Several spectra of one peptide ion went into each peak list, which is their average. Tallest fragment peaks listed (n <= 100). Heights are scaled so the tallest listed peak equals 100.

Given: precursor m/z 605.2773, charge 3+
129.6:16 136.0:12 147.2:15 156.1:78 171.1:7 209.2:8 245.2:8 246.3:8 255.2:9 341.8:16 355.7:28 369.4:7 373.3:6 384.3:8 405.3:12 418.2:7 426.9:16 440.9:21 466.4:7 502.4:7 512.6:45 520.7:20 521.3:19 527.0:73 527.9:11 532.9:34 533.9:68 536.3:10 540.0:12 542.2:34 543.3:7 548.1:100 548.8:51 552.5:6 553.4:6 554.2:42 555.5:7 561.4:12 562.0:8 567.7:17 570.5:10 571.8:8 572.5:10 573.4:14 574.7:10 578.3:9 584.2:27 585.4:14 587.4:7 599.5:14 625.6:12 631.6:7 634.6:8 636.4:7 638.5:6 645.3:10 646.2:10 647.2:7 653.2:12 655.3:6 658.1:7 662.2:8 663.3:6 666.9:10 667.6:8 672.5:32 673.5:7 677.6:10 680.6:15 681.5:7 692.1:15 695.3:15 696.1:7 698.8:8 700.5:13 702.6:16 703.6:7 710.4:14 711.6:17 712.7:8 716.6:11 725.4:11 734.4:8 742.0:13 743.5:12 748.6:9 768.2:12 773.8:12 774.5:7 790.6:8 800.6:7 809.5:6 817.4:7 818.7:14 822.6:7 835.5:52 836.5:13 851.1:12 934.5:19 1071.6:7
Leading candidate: LGPM[Oxidation]QEAHVYSSENVH (99%)
Modified residues: oxidation on M4
Elemental formula: C77H116N22O27S
Calculated monoisotopic mass: 1812.8101 Da
Order not fixed by the main ion series: E6-A7, Y10-S11, S12-E13
Annotated peaks: Y immonium at 136.0 | y1 at 156.1 | b2 at 171.1 | y2 at 255.2 | y3 at 369.4 | y7^2 at 418.2 | b8^2 at 440.9 | y9^2 at 536.3 | y14^3 at 548.8 | y5 at 585.4 | p-18^3 at 599.5 | y11^2 at 636.4 | y6 or b6 at 672.5 | y12^2 at 700.5 | b7-18 at 725.4 | b7 at 743.5 | y13^2 at 773.8 | y7-18 at 817.4 | y14^2 at 822.6 | y7 at 835.5 | y7 13C at 836.5 | y15^2 at 851.1 | y8 at 934.5 | y9 at 1071.6

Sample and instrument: Sample from Zea mays. The method of fragmentation was HCD. The fragment scans are low resolution (about ±0.5 m/z).